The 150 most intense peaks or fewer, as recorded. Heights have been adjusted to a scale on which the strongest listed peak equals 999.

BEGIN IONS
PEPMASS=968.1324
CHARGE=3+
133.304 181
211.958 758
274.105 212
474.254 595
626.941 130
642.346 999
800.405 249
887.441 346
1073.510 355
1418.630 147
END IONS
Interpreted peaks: y4 (474.254) | y6 (642.346) | y8 (800.405) | y9 (887.441) | y11 (1073.510) | int GDT (274.105)
Possible peptides:
- DSGDTVQVGEIIGTISEGAGESSAPAPTEK 0.60

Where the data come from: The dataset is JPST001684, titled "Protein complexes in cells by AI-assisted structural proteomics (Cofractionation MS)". Source species: Bacillus subtilis subsp. subtilis str. 168. Sample conditions: strain: 168. Enzyme: trypsin. Acquisition was done on Q Exactive.